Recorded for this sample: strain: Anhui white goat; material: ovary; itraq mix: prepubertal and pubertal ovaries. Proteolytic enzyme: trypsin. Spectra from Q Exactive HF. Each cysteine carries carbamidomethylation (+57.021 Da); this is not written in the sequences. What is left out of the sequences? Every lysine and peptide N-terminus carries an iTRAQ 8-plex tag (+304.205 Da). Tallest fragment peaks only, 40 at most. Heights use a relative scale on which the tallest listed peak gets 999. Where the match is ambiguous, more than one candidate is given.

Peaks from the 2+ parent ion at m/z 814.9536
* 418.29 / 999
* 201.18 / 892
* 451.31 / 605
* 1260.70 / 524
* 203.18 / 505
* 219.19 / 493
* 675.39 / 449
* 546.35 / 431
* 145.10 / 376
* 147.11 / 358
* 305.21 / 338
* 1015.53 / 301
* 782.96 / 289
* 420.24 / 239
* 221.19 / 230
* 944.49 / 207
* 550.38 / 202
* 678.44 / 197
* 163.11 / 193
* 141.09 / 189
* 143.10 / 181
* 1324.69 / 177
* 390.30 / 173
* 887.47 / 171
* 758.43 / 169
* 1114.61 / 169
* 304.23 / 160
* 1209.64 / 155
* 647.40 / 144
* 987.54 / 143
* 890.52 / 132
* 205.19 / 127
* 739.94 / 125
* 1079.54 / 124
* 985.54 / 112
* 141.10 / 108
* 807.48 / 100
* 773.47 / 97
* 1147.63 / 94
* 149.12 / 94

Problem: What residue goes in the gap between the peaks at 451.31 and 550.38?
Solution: Subtraction gives 99.07, which matches the residue mass of valine (V) (99.07).

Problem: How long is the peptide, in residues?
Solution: Length: 9 residues.

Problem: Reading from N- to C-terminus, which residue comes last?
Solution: It is lysine (K).

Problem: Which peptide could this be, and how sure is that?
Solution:
1. LQEM[Oxidation]EGAVK (prob. 99%)

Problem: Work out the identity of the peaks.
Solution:
- y1, 451.31
- y2, 550.38
- y4, 678.44
- y5, 807.48
- b1, 418.29
- b2, 546.35
- b3, 675.39
- b7, 1079.54
- y6-CH4SO, 890.52
- b4-CH4SO, 758.43
- b5-CH4SO, 887.47
- b6-CH4SO, 944.49
- b7-CH4SO, 1015.53
- a1, 390.30
- a3, 647.40
- precursor-CH4SO^2, 782.96
- intact tag, 305.21

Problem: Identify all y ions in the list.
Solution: y1, y2, y4 and y5.

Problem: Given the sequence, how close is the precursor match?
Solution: Error -8.5 ppm vs. calculated m/z 814.9605.

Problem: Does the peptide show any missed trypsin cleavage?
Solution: No site was missed.

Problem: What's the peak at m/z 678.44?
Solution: m/z 678.44 = y4; the last 4 residues (GAVK), charge 1+.